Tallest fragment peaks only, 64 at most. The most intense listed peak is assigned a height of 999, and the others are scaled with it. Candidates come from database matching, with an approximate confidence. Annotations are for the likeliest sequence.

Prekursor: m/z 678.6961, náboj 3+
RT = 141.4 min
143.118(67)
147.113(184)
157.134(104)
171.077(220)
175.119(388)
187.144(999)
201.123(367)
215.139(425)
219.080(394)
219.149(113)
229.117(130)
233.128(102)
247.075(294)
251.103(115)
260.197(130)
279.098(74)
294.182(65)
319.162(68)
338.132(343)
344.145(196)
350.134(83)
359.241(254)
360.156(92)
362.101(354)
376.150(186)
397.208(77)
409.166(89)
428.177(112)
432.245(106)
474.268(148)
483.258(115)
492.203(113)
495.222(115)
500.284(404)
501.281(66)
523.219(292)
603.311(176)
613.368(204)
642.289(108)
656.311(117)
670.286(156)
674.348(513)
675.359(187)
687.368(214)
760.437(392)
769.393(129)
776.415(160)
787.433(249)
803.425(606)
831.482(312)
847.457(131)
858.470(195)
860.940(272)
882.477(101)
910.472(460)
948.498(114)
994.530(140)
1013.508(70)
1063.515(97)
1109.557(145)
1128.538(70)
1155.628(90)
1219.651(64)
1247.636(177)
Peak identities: {"175.119": "y1 +R", "359.241": "y3 +IA", "474.268": "y4 +D", "603.311": "y5 +E", "674.348": "y6 +A", "787.433": "y7 +I", "858.470": "y8 +A", "1155.628": "y11 +PSL", "803.425": "y14^2 +MRY", "860.940": "y15^2 +D", "910.472": "y16^2 +V", "215.139": "b2 +TL", "1063.515": "b9", "1247.636": "b11 +LA", "187.144": "a2", "1219.651": "a11"}
Sequence: TLVDMRYPSLAIAEDIAR - 99%
Elemental formula: C89H148N24O28S; Calculated mass: 2033.0616 Da; Precursor error: +2.4 ppm; Explained intensity: 39%; Bonds covered: 12 of 17; Taxon: Caenorhabditis elegans; Order not fixed by the main ion series: T1-L2, M5-Y7, P8-S9, I16-A17

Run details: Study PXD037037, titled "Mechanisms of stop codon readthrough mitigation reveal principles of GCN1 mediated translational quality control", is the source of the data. The study's record names Caenorhabditis elegans and Homo sapiens. Proteolytic enzyme: trypsin. Recorded with HCD fragmentation (instrument: Q Exactive HF).